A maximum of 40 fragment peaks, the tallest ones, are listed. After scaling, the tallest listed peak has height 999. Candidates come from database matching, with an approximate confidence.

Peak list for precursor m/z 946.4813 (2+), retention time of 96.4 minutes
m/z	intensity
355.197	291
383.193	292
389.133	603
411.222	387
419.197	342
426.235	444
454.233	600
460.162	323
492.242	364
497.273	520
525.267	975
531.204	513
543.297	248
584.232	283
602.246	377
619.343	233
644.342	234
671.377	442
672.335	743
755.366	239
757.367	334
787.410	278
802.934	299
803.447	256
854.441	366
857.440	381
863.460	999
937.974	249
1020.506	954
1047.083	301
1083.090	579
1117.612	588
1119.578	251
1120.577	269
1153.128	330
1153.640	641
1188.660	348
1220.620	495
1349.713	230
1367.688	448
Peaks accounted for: 411.222 y3, 671.377 y5, 857.440 y7, 1020.506 y8, 1119.578 y9, 1220.620 y10, 1367.688 y11, 383.193 b4, 454.233 b5, 525.267 b6, 672.335 b7, 755.366 b8-H2O, 854.441 b9-H2O, 355.197 a4, 426.235 a5, 497.273 a6, 644.342 a7, 937.974 prec-NH3(2+), 1120.577 y9 isotope
Matches:
* GPVEAAFTVYADFLTYK: 99%
Mods: none
Monoisotopic mass: 1890.9404 Da
Bond coverage: 9 of 16
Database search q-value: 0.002
Precursor neutral mass: 1890.948 Da
Peptide ends: one end was not made by the enzyme

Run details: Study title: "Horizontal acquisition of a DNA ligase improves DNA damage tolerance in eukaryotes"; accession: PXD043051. Species of origin: Adineta vaga. Protein digestion was performed with trypsin. Instrument: timsTOF Pro.